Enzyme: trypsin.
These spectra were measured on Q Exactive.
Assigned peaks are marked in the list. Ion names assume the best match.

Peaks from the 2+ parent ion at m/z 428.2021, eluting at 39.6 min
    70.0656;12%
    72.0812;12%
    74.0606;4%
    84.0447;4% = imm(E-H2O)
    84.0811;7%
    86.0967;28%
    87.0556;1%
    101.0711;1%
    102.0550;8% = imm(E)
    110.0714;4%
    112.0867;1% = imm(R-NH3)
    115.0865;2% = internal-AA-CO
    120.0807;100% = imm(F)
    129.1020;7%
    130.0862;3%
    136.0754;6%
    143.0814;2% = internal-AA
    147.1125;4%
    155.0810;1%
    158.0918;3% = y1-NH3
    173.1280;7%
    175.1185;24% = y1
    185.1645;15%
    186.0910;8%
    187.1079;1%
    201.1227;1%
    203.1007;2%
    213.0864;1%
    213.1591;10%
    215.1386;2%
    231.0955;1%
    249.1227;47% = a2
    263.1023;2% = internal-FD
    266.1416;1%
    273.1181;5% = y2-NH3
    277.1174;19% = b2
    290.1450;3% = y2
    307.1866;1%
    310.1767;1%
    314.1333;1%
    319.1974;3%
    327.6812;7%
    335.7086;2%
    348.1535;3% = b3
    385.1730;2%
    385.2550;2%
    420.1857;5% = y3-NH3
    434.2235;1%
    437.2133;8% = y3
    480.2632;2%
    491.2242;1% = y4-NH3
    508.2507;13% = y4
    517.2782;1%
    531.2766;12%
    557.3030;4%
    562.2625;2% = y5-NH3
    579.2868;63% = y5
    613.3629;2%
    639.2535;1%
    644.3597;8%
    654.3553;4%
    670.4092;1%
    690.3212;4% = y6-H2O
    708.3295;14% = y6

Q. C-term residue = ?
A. It is arginine (R).

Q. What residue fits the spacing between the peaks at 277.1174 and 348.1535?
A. The step is 71.0361; alanine (A) has residue mass 71.0371 and matches it.

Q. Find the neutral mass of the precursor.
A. Take the m/z, subtract 1.00728, multiply what remains by 2, and you get 854.390 Da.

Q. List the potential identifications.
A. FEAAFDR
ID confidence: near certain
Not ruled out: none found

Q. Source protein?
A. Luciferase family protein (RAM_03290, A0A9R0U642), residues 252 to 258.

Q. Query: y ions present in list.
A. y1, y2, y3, y4, y5 and y6.